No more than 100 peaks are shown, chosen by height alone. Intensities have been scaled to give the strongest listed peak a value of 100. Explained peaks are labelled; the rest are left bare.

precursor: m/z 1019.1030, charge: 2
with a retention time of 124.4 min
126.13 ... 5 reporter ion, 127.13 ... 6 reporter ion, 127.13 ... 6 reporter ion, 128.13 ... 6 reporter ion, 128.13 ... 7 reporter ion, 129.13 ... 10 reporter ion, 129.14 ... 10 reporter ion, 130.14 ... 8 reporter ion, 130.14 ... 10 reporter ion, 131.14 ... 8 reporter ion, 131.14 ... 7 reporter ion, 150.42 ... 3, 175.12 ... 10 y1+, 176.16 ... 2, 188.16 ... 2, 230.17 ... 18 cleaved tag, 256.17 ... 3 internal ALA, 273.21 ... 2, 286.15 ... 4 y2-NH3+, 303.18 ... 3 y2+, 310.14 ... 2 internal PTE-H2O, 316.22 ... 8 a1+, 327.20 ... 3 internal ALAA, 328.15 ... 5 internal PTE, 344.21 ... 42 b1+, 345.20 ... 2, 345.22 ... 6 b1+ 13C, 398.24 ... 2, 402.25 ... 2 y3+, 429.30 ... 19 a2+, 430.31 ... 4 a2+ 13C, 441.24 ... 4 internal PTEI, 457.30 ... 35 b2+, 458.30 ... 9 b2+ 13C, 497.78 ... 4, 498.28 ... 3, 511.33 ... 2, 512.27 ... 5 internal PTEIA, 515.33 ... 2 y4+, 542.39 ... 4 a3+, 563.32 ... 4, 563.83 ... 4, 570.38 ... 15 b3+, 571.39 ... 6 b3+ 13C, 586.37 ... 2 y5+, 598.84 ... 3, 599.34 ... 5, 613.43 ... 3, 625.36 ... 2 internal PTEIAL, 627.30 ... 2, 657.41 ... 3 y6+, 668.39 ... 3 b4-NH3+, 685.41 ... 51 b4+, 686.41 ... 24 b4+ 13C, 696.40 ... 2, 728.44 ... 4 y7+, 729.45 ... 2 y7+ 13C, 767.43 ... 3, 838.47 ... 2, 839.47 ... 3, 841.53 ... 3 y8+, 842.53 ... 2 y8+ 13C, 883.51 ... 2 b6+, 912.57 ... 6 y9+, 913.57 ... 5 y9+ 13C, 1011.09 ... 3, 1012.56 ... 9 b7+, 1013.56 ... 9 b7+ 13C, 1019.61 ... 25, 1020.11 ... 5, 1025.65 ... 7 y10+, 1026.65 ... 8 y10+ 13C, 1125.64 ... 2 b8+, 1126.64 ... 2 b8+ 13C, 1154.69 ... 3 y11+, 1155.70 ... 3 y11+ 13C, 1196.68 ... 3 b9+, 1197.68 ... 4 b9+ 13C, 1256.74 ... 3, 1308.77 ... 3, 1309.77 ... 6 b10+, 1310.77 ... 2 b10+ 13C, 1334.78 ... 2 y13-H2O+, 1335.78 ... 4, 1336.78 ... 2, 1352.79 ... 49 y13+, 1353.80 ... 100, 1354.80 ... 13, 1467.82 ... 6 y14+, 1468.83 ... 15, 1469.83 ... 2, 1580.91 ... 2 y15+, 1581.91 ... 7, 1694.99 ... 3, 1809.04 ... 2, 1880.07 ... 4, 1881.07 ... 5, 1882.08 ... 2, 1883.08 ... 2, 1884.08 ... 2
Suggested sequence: (tmt)-NLIDPTEIALAAALVQR - secure
Chemical formula: C88[13C]4H158N23[15N]O27 | Intensity explained: 67% | Backbone bonds with an ion: 15 of 16 | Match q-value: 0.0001 | From protein: Glycine--tRNA ligase beta subunit (glyS, B8FUJ0) | Organism: Desulfitobacterium hafniense | Neutral mass: 2036.191 Da

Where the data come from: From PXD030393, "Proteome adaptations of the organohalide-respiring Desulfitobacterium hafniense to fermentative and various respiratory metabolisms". This sample is of Desulfitobacterium hafniense DCB-2 origin. Recorded for this sample: strain: DCB-2; material: cells; extract: OFF-Gel peptide fraction; fraction: 01. Protein cleavage by trypsin. Instrument: Orbitrap Fusion Lumos (fragmentation by HCD).